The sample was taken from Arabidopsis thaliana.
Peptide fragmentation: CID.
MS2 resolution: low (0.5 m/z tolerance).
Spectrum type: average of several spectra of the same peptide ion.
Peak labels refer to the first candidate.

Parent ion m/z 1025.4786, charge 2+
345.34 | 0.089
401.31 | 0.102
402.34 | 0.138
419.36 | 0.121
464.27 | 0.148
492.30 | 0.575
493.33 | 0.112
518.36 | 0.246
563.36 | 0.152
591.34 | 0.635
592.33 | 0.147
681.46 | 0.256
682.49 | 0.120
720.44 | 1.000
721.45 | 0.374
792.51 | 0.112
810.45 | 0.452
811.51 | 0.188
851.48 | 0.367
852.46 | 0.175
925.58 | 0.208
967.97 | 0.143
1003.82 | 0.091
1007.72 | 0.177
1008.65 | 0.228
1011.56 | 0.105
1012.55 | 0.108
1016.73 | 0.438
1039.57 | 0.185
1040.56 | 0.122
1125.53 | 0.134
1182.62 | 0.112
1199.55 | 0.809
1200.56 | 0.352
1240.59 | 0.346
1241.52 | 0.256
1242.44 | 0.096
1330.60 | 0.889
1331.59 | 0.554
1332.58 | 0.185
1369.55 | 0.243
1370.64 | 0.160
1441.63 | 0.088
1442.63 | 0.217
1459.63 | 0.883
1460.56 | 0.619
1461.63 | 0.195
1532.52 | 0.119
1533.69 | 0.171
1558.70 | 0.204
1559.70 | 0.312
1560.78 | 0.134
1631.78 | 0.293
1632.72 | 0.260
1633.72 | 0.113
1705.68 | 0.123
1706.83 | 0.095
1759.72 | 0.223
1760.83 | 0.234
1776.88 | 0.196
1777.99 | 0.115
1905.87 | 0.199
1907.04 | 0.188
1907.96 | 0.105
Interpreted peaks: 345.34 b2; 401.31 y2-H2O; 402.34 y2-NH3; 419.36 y2; 464.27 a3; 492.30 b3; 493.33 b3 M+1; 518.36 y3; 563.36 a4; 591.34 b4; 592.33 b4 M+1; 681.46 y4; 682.49 y4 M+1; 720.44 b5; 721.45 b5 M+1; 792.51 y5-H2O; 810.45 y5; 811.51 y5 M+1; 851.48 b6; 852.46 b6 M+1; 925.58 y6; 1011.56 b7; 1016.73 prec-H2O^2; 1039.57 y7; 1040.56 y7 M+1; 1125.53 b8; 1182.62 y8-NH3; 1199.55 y8; 1200.56 y8 M+1; 1240.59 b9; 1241.52 b9 M+1; 1330.60 y9; 1331.59 y9 M+1; 1369.55 b10; 1370.64 b10 M+1; 1441.63 y10-H2O; 1442.63 y10-NH3; 1459.63 y10; 1460.56 y10 M+1; 1532.52 b11; 1558.70 y11; 1631.78 b12; 1632.72 b12 M+1; 1705.68 y12; 1706.83 y12 M+1; 1759.72 b13; 1760.83 b13 M+1; 1776.88 y13; 1777.99 y13 M+1
Sequence: [iTRAQ4plex]-EAFVEMC[Carbamidomethyl]NDEYVQK[iTRAQ4plex]
Reliability: 99%
Other candidates: none close
Molecular formula: C83[13C]6H136N20[15N]2O29S2; Calculated mass: 2048.9427 Da; Backbone bonds with an ion: 13 of 13; Protein match: Geranylgeranyl diphosphate reductase, chloroplastic (CHLP, Q9CA67); Protein's organism: Arabidopsis thaliana; Residues whose order the peaks leave open: none